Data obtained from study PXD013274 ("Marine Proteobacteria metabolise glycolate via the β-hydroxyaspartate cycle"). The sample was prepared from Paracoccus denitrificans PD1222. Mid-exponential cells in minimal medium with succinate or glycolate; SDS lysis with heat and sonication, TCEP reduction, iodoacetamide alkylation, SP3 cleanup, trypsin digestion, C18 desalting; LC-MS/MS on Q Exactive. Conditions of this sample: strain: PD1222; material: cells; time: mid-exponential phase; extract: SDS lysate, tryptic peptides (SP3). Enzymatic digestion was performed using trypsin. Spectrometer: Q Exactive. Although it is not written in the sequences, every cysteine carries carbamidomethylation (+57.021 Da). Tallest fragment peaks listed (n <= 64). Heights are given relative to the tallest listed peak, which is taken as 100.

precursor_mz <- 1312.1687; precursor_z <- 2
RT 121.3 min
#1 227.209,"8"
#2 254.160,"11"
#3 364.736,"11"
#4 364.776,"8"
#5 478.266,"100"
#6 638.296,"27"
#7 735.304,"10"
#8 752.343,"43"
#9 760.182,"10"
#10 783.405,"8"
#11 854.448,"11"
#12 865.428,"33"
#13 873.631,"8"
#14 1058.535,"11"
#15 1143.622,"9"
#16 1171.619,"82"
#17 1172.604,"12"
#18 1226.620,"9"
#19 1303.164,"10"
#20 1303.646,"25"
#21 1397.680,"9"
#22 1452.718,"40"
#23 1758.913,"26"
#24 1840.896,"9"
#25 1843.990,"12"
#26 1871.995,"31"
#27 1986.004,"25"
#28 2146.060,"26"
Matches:
1) RPEASELAGFLPEFTIINCPSFK | 90%
Chemical formula: C120H183N29O35S; Calculated monoisotopic mass: 2622.3152 Da; Share of listed intensity explained: 91%; Protein match: Phosphoenolpyruvate carboxykinase (ATP) (pckA, A1B5Z2); Location: 142-164; Taxon: Paracoccus denitrificans; Measured neutral mass: 2622.323 Da; Residues whose order the peaks leave open: R1-P2, E3-L7, G9-F10, P12-E13, F14-I16, P20-K23
Peak assignments:
#1 227.209,"8" ?
#2 254.160,"11" b2+
#3 364.736,"11" ?
#4 364.776,"8" ?
#5 478.266,"100" y4+
#6 638.296,"27" y5+
#7 735.304,"10" y6-NH3+
#8 752.343,"43" y6+
#9 760.182,"10" ?
#10 783.405,"8" b7+
#11 854.448,"11" b8+
#12 865.428,"33" y7+
#13 873.631,"8" ?
#14 1058.535,"11" b10+
#15 1143.622,"9" a11+
#16 1171.619,"82" b11+
#17 1172.604,"12" ?
#18 1226.620,"9" y10+
#19 1303.164,"10" p-H2O++
#20 1303.646,"25" p-NH3++
#21 1397.680,"9" b13+
#22 1452.718,"40" y12+
#23 1758.913,"26" b16+
#24 1840.896,"9" y16+
#25 1843.990,"12" a17+
#26 1871.995,"31" b17+
#27 1986.004,"25" b18+
#28 2146.060,"26" b19+